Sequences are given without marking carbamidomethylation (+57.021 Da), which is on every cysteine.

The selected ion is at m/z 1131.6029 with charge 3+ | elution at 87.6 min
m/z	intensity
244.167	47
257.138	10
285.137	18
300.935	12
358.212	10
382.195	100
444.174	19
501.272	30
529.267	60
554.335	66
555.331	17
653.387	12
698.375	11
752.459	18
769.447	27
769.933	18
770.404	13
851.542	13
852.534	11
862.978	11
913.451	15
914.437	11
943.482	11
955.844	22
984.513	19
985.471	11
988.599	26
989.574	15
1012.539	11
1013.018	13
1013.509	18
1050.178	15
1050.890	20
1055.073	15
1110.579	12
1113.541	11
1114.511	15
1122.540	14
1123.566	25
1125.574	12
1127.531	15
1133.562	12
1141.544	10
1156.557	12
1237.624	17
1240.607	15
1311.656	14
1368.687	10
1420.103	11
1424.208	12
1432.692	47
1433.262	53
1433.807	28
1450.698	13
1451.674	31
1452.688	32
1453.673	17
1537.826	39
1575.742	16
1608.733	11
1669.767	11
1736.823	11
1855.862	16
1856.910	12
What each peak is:
244.167 y2
358.212 y3
554.335 y5
653.387 y6
752.459 y7
851.542 y8
988.599 y9
1537.826 y14
984.513 y18++
1013.018 y19++
382.195 b3
529.267 b4
913.451 b7
1127.531 b9
1240.607 b10
1368.687 b11
1125.574 p-H2O+++
Best hit: IMHFPTWVDLKGEDSVPDTVHHVVVPVNPK (prob. 99%)
Precursor mass error: +14.2 ppm; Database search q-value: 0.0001; Species: Homo sapiens; Stretches of unproven order: I1-H3, P5-W7, V8-D9, E13-V16, P17-H21, P26-V27, P29-K30

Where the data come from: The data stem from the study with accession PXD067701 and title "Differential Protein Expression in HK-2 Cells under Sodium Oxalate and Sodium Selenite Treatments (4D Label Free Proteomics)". The sample was taken from Homo sapiens. Conditions of this sample: strain: HK-2; material: cells. The digest was prepared with trypsin. Spectra were acquired by HCD fragmentation; the instrument was Q Exactive.